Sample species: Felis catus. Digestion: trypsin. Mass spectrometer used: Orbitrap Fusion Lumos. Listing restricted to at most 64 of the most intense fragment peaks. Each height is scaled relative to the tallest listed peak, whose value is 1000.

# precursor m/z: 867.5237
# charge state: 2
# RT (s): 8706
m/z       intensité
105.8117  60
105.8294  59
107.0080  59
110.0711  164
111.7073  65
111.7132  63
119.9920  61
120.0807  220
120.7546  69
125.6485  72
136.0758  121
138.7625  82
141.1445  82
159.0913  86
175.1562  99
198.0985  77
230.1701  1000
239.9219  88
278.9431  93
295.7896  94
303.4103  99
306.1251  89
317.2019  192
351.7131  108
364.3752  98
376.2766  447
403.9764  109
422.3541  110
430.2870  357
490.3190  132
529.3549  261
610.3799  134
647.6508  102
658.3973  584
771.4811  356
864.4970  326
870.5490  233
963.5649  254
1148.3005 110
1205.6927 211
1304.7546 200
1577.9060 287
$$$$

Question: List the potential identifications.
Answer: (tmt)-SIVELVSSSLNK(tmt) (confidence 99%)

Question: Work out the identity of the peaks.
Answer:
- whole tag, 230.17
- b4, 658.40
- y1, 376.28
- b2, 430.29
- b5, 771.48
- y6, 864.50
- b3, 529.35
- y7, 963.56
- b6, 870.55
- y9, 1205.69
- y10, 1304.75
- b1, 317.20
- y2, 490.32

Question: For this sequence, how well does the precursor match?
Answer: Expected m/z 867.5243; deviation -0.7 ppm.

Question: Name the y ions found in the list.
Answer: y1, y2, y6, y7, y9 and y10.

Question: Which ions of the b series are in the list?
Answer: b1, b2, b3, b4, b5 and b6.